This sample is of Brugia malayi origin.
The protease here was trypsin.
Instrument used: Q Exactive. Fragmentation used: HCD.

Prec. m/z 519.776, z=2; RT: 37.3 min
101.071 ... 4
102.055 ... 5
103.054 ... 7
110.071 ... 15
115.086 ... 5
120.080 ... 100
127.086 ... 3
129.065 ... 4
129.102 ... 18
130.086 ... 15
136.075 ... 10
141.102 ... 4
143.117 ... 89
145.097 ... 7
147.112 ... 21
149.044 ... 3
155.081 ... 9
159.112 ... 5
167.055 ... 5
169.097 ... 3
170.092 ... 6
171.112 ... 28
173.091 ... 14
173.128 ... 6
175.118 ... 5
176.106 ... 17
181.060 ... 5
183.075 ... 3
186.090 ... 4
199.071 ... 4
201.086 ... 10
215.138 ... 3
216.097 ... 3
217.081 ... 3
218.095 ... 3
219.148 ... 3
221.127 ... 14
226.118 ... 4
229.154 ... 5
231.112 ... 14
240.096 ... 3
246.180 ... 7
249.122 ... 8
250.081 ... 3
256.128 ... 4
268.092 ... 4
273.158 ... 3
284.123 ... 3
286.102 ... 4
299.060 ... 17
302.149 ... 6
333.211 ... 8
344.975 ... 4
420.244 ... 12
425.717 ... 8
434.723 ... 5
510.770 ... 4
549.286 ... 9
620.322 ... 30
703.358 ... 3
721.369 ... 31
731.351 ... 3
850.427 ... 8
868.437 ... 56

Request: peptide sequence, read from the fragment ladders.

Precursor m/z 519.776 at 2+ works out to 1037.537 Da neutral mass.

y series, C-terminal residue first, counted from water plus a proton (19.018):
y1 147.112: +128.094 = K
y2 246.180: +99.068 = V
y3 333.211: +87.031 = S
y4 420.244: +87.033 = S
y5 549.286: +129.042 = E
y6 620.322: +71.036 = A
y7 721.369: +101.047 = T
y8 868.437: +147.068 = F
Final y -> MH+: 170.11 = perhaps A + V, or G + L/I (order unknown)

What the steps support is (170.11 Da)FTAESSVK; they leave the rest open.

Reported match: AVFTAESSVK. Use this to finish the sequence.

170.11 Da is AV, whose residues add up to 170.106.
Whole peptide: calculated 1037.539 Da, measured 1037.537.

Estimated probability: 99%
Peak identities: 102.055 immonium E, 120.080 immonium F, 129.102 y1-H2O, 130.086 y1-NH3, 143.117 a2, 145.097 internal-TA-CO, 147.112 y1, 155.081 internal-TA-H2O, 171.112 b2, 173.091 internal-TA, 183.075 internal-AE-H2O, 199.071 internal-ES-H2O, 201.086 internal-AE, 217.081 internal-ES, 221.127 internal-FT-CO, 229.154 y2-NH3, 231.112 internal-FT-H2O, 246.180 y2, 249.122 internal-FT, 302.149 y6-NH3 2+, 333.211 y3, 420.244 y4, 425.717 y8-H2O 2+, 434.723 y8 2+, 510.770 precursor-H2O 2+, 549.286 y5, 620.322 y6, 703.358 y7-H2O, 721.369 y7, 850.427 y8-H2O, 868.437 y8